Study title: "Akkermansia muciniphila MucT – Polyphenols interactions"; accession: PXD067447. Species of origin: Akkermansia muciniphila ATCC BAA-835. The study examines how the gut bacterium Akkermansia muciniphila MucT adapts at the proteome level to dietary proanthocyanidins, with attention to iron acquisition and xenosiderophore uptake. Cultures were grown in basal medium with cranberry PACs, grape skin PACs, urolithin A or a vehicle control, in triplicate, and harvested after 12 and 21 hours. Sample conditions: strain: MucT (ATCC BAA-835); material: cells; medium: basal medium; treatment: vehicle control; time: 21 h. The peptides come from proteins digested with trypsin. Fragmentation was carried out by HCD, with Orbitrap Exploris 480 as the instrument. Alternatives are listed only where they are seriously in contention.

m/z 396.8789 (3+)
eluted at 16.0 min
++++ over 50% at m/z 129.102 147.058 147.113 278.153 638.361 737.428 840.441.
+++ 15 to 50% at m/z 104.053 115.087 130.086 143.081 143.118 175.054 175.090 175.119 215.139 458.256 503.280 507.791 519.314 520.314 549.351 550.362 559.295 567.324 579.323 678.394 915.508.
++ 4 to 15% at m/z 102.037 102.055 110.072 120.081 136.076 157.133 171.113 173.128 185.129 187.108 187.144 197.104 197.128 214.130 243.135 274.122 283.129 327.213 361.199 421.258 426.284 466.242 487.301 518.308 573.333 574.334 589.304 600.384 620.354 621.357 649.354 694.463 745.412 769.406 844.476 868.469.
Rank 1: ACVAVRPVDMK, 0.99
Mods: none | Calculated mass: 1187.6155 Da | Precursor error: -0.5 ppm | Explained intensity: 39% | Backbone bonds with an ion: 8 of 10 | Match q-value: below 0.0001 | Observed mass: 1187.615 Da | Stretches of unproven order: P7-D9
Annotation:
| m/z | ion |
|---|---|
| 147.113 | y1 |
| 278.153 | y2 |
| 589.304 | y5 |
| 745.412 | y6 |
| 844.476 | y7 |
| 915.508 | y8 |
| 458.256 | y8(2+) |
| 507.791 | y9(2+) |
| 559.295 | y10(2+) |
| 175.054 | b2 |
| 274.122 | b3 |
| 129.102 | y1-18 |
| 130.086 | y1-17 |
| 147.058 | a2 |
| 327.213 | internal AVR |
| 426.284 | internal VAVR |
| 104.053 | immonium M |